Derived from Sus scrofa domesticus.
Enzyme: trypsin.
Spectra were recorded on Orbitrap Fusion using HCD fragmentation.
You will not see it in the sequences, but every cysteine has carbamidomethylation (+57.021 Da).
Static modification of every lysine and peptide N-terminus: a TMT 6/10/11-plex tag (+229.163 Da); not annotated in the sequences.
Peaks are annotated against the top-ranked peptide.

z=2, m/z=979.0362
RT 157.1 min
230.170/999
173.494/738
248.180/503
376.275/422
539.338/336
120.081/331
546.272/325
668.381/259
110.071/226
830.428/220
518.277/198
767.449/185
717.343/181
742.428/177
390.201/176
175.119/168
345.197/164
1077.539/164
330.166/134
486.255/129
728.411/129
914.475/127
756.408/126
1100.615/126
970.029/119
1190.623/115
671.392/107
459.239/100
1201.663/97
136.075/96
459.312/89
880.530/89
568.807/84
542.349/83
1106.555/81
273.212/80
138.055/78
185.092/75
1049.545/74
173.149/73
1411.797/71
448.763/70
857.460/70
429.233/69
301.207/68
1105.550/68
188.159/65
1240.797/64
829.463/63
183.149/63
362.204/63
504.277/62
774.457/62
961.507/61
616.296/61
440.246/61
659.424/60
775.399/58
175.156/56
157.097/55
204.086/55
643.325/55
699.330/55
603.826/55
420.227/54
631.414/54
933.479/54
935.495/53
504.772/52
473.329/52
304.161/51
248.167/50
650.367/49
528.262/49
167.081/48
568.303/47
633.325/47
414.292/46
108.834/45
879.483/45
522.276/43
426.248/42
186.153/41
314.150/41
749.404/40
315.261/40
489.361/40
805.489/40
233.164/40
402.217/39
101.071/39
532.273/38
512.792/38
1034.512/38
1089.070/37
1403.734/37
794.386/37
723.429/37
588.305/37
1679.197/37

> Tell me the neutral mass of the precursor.
1956.058 Da, calculated as (m/z − 1.00728) × 2.

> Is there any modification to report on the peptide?
No.

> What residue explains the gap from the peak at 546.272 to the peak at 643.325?
The spacing comes out at 97.053. That corresponds to proline (P), residue mass 97.053.

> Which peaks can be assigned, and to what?
- 376.275: y1
- 539.338: y2
- 668.381: y3
- 767.449: y4
- 880.530: y5
- 1100.615: y7
- 1201.663: y8
- 1411.797: y10
- 345.197: b1
- 402.217: b2
- 459.239: b3
- 546.272: b4
- 643.325: b5
- 756.408: b6
- 857.460: b7
- 914.475: b8
- 1077.539: b9
- 1190.623: b10
- 650.367: y3-H2O
- 528.262: b4-H2O
- 518.277: a4
- 728.411: a6
- 829.463: a7
- 1049.545: a9
- 970.029: precursor-H2O^2
- 532.273: int PITGY
- 136.075: Imm-Y
- 230.170: whole tag

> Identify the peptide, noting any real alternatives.
DGGSPITGYLVEYK
Confidence: 99%
Could also be: -

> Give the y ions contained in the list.
y1, y2, y3, y4, y5, y7, y8 and y10.

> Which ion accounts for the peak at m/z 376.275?
The peak at m/z 376.275 is assigned to y1, which represents the last residue (K), charge 1+.